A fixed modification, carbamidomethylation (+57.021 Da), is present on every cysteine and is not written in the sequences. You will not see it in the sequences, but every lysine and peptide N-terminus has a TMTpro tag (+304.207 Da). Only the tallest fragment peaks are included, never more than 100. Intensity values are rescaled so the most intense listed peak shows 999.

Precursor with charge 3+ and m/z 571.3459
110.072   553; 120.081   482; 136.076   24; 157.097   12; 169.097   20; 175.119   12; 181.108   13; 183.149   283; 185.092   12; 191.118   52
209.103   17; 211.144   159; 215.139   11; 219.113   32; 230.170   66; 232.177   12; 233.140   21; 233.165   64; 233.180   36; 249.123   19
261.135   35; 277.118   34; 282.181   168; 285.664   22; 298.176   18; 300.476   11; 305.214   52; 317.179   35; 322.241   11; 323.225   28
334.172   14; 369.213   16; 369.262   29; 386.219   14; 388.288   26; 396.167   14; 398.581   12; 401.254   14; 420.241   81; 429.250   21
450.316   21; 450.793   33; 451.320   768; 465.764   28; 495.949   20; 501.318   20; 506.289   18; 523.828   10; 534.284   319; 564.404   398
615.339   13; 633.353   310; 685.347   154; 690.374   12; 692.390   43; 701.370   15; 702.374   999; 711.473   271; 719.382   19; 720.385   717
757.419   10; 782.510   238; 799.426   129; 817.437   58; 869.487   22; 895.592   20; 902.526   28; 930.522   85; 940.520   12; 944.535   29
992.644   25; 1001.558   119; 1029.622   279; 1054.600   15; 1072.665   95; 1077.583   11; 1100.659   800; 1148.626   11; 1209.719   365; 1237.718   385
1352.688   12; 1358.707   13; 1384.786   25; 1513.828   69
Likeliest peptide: DNVSPIAFIK
Estimated confidence: firm, 99%
Alternative assignments: none close
Theoretical neutral mass: 1711.0166 Da
Bonds covered: 9 of 9
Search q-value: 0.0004
Protein: Apolipoprotein B-100 (APOB, A0A9F3QUS3)
Protein positions: 201-210
What each peak is: F immonium 120.081; internal SP-CO 157.097; internal PI-CO 183.149; internal SP 185.092; internal AF-CO 191.118; internal PI 211.144; internal AF 219.113; internal PIA 282.181; internal SPI 298.176; cleaved tag 305.214; internal SPIA 369.213; b1 420.241; internal PIAF 429.250; y1 451.320; a2 506.289; b2 534.284; y2 564.404; b3-H2O 615.339; b3 633.353; a4 692.390; b4-H2O 702.374; y3 711.473; b4 720.385; y4 782.510; b5-H2O 799.426; b5 817.437; y5 895.592; a6 902.526; b6 930.522; y6 992.644; b7 1001.558; b8 1148.626

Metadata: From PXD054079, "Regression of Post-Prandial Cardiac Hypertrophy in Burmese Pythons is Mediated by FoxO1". The origin of the sample is Python bivittatus. The study asks how post-prandial cardiac hypertrophy in Burmese pythons regresses during fasting after a meal. Python ventricular tissue from several feeding timepoints (2 pythons per timepoint, 2 preparations per ventricle) was profiled by TMT-based proteomics alongside transcriptomics, and FoxO1 function was tested in cultured cardiomyocytes treated with post-fed python plasma. The peptides come from proteins digested with trypsin. Instrument = Q Exactive HF-X. Fragment peaks have been charge-reduced to 1+ wherever their charge could be determined.